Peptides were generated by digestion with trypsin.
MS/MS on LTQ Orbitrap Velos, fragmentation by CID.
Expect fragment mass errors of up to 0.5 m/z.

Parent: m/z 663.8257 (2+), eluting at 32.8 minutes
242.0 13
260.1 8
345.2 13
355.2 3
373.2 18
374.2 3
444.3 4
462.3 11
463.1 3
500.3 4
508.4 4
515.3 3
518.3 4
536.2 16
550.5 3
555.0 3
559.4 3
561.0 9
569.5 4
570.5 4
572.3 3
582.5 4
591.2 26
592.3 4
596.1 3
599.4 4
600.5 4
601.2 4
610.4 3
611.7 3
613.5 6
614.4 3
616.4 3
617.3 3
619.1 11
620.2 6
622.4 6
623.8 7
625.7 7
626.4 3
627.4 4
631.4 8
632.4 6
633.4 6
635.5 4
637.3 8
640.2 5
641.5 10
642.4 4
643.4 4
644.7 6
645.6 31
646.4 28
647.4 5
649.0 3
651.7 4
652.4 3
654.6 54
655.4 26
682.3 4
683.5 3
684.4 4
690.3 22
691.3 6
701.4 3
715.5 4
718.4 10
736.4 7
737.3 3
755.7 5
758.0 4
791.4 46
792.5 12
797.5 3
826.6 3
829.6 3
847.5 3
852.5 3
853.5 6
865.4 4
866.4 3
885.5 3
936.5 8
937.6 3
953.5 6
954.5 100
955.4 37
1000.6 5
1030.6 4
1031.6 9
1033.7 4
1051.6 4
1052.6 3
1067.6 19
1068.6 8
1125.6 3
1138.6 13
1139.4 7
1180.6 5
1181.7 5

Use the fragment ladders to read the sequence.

The precursor at m/z 663.8257 with charge 2+ has a neutral mass of 1325.637 Da.

The y ladder begins at 19.018 (water plus a proton) and is read from the C-terminus:
y? 462.3: +443.3 = an unassigned stretch
y? 591.2: +128.9 = E
y? 690.3: +99.1 = V
y? 791.4: +101.1 = T
y? 954.5: +163.1 = Y
y? 1067.6: +113.1 = L/I
y? 1138.6: +71.0 = A
From: last y ion; to: whole peptide (MH+); difference: 188.0 = a gap, perhaps G + M, or S + T

For the b series, read from the N-terminus and start from a proton (1.007):
b? 260.1: +259.1 = a gap, perhaps C + R, or K/Q + M
b? 373.2: +113.1 = L/I
b? 536.2: +163.0 = Y
b? 637.3: +101.1 = T
b? 736.4: +99.1 = V
b? 865.4: +129.0 = E
b? 1051.6: +186.2 = a gap, perhaps W, or A + D, or E + G, or S + V
b? 1180.6: +129.0 = E
From the last b ion up to MH+ less water: 128.0 = K/Q

Sequence with mass gaps: {188.0}ALYTVE{186.2}E(K/Q). Read L as L or I.

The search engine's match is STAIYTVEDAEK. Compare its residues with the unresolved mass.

ST accounts for the 188.0 gap (calc. 188.080).
DA accounts for the 186.2 gap (calc. 186.064).
Total: 1325.635 Da calculated, 1325.637 Da from the precursor.

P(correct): 99%
Labelled peaks: 954.5 (y8) | 654.6 (precursor-H2O^2) | 791.4 (y7) | 955.4 (y8 isotope) | 591.2 (y5) | 690.3 (y6) | 1067.6 (y9) | 373.2 (b4) | 536.2 (b5) | 242.0 (b3-H2O) | 1138.6 (y10) | 345.2 (a4) | 792.5 (y7 isotope) | 462.3 (y4) | 718.4 (b7-H2O) | 561.0 (y10-H2O^2) | 1068.6 (y9 isotope) | 260.1 (b3) | 637.3 (b6) | 936.5 (y8-H2O) | 736.4 (b7) | 1139.4 (y10 isotope) | 691.3 (y6 isotope) | 1180.6 (b11) | 1181.7 (b11 isotope) | 518.3 (b5-H2O) | 592.3 (y5 isotope) | 1051.6 (b10) | 508.4 (a5) | 865.4 (b8) | 463.1 (y4 isotope) | 847.5 (b8-H2O) | 737.3 (b7 isotope) | 1052.6 (b10 isotope) | 355.2 (b4-H2O) | 374.2 (b4 isotope) | 937.6 (y8-H2O isotope)